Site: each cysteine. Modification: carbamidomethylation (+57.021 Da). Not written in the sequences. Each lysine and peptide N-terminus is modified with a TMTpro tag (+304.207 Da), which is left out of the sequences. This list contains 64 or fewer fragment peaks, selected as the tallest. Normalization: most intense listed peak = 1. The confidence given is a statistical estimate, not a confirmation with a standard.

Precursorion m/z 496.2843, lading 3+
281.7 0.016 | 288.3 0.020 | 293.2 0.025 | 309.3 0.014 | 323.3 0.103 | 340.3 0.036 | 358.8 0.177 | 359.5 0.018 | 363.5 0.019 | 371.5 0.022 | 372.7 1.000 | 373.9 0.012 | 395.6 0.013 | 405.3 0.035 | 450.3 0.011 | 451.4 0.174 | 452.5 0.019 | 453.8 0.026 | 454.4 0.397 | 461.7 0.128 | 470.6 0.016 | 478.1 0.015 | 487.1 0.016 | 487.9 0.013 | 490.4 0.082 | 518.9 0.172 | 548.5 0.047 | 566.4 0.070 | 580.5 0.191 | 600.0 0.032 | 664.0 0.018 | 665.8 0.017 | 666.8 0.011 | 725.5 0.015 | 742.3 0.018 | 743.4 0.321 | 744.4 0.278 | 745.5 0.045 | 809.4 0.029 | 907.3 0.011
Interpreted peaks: 451.4 = y1; 566.4 = y2; 454.4 = y5++; 580.5 = b2; 461.7 = b5++; 548.5 = y2-H2O; 490.4 = p-H2O+++
Possible identities:
1. M[Oxidation]QLEVDK	25%
2. FQNQVDK	25%
3. ENPVYEK	15%
More than one sequence is compatible with the scan.
Observed mass: 1485.831 Da

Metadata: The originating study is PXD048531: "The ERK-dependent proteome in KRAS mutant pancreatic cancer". The sample was sourced from Homo sapiens. Conditions of this sample: material: cultured cells; health: pancreatic ductal adenocarcinoma (KRAS mutant); extract: total peptides (global proteome); multiplexed conditions: SCH772984 1 uM vs vehicle (DMSO), 1 h and 24 h; fraction: 15. Protein digestion was performed with trypsin. Spectra were acquired by CID fragmentation; the instrument was Orbitrap Fusion Lumos. MS2 resolution: low (0.5 m/z tolerance).